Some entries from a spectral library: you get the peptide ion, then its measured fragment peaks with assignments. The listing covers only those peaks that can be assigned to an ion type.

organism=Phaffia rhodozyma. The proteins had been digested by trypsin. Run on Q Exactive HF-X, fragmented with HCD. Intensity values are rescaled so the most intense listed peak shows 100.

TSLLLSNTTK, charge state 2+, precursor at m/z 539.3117
(129.10 17) y1-H2O,
(147.11 9) y1,
(161.09 35) a2,
(171.08 10) b2-H2O,
(173.13 12) SL-CO internal,
(189.09 41) b2,
(199.18 21) LL-CO internal,
(201.12 10) SL internal,
(227.18 10) LL internal,
(248.16 9) y2,
(284.16 66) b3-H2O,
(302.17 30) b3,
(349.21 11) y3,
(415.26 7) b4,
(463.25 10) y4,
(550.28 52) y5,
(645.36 8) y6-H2O,
(663.37 100) y6,
(776.45 68) y7,
(889.54 30) y8
Estimated confidence: 99%

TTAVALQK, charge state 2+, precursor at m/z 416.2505
(129.10 46) y1-H2O,
(130.09 85) y1-NH3,
(147.11 32) y1,
(175.11 72) a2,
(185.09 34) b2-H2O,
(203.10 52) b2,
(242.15 47) AVA internal,
(256.13 25) b3-H2O,
(257.16 14) y2-H2O,
(258.14 31) y2-NH3,
(275.17 25) y2,
(388.25 24) y3,
(459.29 46) y4,
(558.36 34) y5,
(629.40 100) y6,
(730.45 15) y7
Estimated confidence: 99%

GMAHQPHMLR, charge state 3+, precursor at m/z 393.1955
(110.07 50) H immonium,
(161.07 46) a2,
(175.12 31) y1,
(189.07 23) b2,
(278.65 9) y4^2,
(288.20 11) y2,
(306.83 19) y7^3,
(330.51 14) y8^3,
(337.16 27) AHQ internal,
(382.70 19) y6-NH3^2,
(419.24 29) y3,
(459.74 19) y7^2,
(495.26 14) y8^2,
(556.30 12) y4,
(653.35 100) y5,
(781.41 26) y6
Estimated confidence: 99%

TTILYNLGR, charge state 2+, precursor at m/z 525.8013
(136.08 12) Y immonium,
(175.11 33) a2,
(175.12 8) y1,
(185.09 41) b2-H2O,
(199.18 16) IL-CO internal,
(203.10 35) b2,
(227.18 7) IL internal,
(232.14 8) y2,
(298.18 42) b3-H2O,
(316.19 11) b3,
(459.27 26) y4,
(622.33 96) y5,
(735.41 100) y6,
(848.50 63) y7
Estimated confidence: 99%

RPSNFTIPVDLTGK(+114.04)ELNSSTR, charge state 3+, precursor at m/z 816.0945
(120.08 71) F immonium,
(175.12 37) y1,
(312.15 100) PVD internal,
(450.23 35) y4,
(553.28 36) y9^2,
(564.28 62) y5,
(677.36 52) y6,
(703.35 43) b6,
(806.40 69) y7,
(1048.54 27) y8,
(1105.56 90) y9,
(1127.58 78) b10,
(1206.60 65) y10
Estimated confidence: 99%